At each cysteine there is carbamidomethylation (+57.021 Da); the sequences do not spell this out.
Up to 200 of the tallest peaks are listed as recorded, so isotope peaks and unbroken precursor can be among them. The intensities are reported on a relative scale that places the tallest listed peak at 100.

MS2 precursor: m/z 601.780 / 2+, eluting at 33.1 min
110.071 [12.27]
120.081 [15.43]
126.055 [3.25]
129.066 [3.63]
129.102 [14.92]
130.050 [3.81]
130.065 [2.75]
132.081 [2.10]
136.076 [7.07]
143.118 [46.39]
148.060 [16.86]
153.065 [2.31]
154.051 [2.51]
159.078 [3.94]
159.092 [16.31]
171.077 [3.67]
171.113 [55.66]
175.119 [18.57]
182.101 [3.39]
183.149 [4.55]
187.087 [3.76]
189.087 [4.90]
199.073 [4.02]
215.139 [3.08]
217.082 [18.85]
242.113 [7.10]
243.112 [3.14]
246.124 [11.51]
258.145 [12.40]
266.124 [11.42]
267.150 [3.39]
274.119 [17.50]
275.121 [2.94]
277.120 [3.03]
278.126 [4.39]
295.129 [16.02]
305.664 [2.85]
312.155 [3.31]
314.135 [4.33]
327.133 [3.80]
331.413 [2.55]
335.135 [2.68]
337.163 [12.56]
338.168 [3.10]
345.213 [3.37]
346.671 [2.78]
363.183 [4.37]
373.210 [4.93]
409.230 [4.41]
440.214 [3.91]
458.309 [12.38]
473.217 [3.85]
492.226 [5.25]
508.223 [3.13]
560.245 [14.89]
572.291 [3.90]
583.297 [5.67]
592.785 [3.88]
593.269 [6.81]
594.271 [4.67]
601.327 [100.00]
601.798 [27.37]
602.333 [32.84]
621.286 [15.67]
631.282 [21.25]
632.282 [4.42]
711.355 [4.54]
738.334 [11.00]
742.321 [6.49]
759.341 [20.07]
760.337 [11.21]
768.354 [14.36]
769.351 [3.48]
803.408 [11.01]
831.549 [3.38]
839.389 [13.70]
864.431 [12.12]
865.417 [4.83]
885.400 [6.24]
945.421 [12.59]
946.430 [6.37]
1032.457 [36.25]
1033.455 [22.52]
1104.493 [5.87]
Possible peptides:
1) VASWQAHQFE, 99%
PTMs: none; Monoisotopic mass: 1201.5516 Da; Bond coverage: 7 of 9
What each peak is:
110.071	Imm-H
120.081	Imm-F
130.050	y1-18
143.118	a2
148.060	y1
159.078	int AS
159.092	Imm-W
171.113	b2
246.124	int SW-28
258.145	b3
266.124	int HQ
274.119	int SW
275.121	int SW 13C
277.120	y2-18
295.129	y2
337.163	int QAH
338.168	int QAH 13C
473.217	y7(2+)
508.223	y8-17(2+)
560.245	y4
572.291	b5
592.785	prec-18(2+)
593.269	prec-17(2+)
631.282	y5
632.282	y5 13C
742.321	y6-17
759.341	y6
760.337	y6 13C
945.421	y7
946.430	y7 13C
1032.457	y8
1033.455	y8 13C

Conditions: The specimen is from Homo sapiens. The data were collected using HCD fragmentation.